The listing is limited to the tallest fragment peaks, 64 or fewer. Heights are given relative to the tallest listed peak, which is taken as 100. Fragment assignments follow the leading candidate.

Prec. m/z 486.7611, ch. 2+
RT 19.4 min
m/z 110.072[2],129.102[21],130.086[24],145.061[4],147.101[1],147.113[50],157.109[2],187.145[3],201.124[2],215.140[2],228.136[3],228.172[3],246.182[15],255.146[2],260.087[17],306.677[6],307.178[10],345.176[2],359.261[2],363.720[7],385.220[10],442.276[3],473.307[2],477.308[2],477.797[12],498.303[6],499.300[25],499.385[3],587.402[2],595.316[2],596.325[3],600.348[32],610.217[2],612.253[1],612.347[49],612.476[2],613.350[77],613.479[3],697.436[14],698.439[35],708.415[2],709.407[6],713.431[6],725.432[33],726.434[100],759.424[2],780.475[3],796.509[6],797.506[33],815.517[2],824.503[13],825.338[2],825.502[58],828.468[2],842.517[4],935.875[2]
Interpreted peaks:
mz,ion
442.276,y4
499.300,y5
600.348,y6
713.431,y7
828.468,y8
145.061,b2
260.087,b3
157.109,y1-H2O
255.146,y2-NH3
Call: SGDITGGLPR
Reliability: strong
Not ruled out: none
PTMs: none
Molecular formula: C40H69N13O15
Monoisotopic mass: 971.5036 Da
Error: +4.1 ppm
Intensity explained: 13%
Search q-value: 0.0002
Species: Cellulophaga lytica
Observed mass: 971.508 Da
Residues whose order the peaks leave open: S1-G2, G7-R10
Likely interfering peptide: RVEINLVK, charge 2, m/z 485.81; its peaks: y1 147.113, y2 246.182, b3 385.220, y4 473.307, b4 498.303, b5 612.347, b6 725.432, b7 824.503

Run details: The study's record names Cellulophaga lytica and Pseudosulfitobacter pseudonitzschiae. Peptides were generated by digestion with trypsin. How were the spectra acquired? On Orbitrap Exploris 480, using HCD.